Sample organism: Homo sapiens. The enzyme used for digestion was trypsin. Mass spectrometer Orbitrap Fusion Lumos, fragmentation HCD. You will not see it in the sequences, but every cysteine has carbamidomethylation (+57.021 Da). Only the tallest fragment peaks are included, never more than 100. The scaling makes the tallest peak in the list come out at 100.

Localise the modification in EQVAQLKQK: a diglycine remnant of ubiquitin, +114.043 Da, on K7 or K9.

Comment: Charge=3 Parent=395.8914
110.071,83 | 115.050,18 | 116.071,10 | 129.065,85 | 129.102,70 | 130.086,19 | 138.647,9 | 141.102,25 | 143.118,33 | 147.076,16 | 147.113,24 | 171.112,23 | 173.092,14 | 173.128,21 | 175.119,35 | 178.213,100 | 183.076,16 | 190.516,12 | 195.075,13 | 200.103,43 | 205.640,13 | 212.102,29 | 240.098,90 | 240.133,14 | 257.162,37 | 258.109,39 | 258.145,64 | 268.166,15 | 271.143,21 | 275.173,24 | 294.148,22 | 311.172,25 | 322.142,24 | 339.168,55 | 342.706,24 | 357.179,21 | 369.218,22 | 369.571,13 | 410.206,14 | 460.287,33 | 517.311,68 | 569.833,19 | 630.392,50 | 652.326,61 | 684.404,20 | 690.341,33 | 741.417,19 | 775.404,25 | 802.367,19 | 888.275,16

The fragment evidence, y1 at 147.113 and y2 at 275.173, agrees with K7 but not with K9. K7 bears the modification, and the peptide is EQVAQLK(+114.04)QK.

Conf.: confident, 99%
Annotation:
* 240.098 = b2-H2O
* 129.102 = y1-H2O
* 517.311 = y3
* 258.145 = y2-NH3
* 652.326 = b6-NH3
* 339.168 = b3-H2O
* 630.392 = y4
* 258.109 = b2
* 257.162 = y2-H2O
* 275.173 = y2
* 147.113 = y1
* 357.179 = b3
* 741.417 = y5-NH3
* 130.086 = y1-NH3
* 410.206 = b4-H2O